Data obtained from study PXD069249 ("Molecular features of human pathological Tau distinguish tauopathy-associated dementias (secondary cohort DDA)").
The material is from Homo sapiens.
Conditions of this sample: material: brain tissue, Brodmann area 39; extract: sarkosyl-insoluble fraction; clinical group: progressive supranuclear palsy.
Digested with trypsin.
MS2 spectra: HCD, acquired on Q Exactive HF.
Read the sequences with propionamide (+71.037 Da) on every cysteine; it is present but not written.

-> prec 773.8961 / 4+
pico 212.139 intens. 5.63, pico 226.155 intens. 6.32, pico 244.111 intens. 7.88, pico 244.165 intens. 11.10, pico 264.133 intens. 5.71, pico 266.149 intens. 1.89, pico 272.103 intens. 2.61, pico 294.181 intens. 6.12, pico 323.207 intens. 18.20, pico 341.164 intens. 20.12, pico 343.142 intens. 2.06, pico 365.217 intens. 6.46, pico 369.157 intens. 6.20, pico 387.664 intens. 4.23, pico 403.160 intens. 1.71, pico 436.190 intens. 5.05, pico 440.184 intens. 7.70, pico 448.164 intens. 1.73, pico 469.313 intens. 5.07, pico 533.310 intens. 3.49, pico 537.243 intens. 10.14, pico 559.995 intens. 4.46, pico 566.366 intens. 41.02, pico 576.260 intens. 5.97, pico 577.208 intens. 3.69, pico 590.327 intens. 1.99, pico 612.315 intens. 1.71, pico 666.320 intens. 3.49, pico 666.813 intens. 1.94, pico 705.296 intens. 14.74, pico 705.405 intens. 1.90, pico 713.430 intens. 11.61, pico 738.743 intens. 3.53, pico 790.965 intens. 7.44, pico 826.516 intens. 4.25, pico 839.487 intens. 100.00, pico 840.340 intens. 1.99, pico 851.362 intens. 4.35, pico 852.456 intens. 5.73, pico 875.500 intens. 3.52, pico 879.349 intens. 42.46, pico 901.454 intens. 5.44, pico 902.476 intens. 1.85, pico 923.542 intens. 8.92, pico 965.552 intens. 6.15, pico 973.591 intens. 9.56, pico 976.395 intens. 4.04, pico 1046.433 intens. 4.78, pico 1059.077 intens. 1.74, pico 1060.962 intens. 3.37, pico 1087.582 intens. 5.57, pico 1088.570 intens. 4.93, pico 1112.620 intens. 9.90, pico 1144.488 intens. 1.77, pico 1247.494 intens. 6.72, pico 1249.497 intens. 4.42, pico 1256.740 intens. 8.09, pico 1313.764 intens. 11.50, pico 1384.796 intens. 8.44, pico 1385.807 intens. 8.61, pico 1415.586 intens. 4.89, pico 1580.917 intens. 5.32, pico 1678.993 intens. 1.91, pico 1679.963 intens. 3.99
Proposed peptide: KCCVECPPCPAPPVAGPSVFLFPPKPK, probability 0.99
Mods: only the fixed ones
Formula: C142H222N34O35S4
Monoisotopic mass: 3091.5520 Da
Share of listed intensity explained: 77%
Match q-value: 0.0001
Taxon: Homo sapiens
Peak identities: y2-H2O at 226.16, int(CP-CO) at 244.11, y2 at 244.17, int(PAP) at 266.15, int(CP) at 272.10, int(PPV) at 294.18, int(PPK) at 323.21, int(CPA) at 343.14, int(APPV) at 365.22, int(CPP) at 369.16, b6²⁺ at 440.18, int(CCV) at 448.16, y4 at 469.31, int(PAPPVA) at 533.31, b8²⁺ at 537.24, y16³⁺ at 560.00, y5 at 566.37, b4 at 576.26, int(CCVE) at 577.21, b5 at 705.30, y6 at 713.43, y21³⁺ at 738.74, y15²⁺ at 790.97, y7 at 826.52, y16²⁺ at 839.49, b6 at 879.35, y18²⁺ at 923.54, y8 at 973.59, b7 at 976.40, y20²⁺ at 1059.08, b9 at 1247.49, y11 at 1256.74, y12 at 1313.76, y13 at 1384.80, y13 isotope at 1385.81, b11 at 1415.59, y15 at 1580.92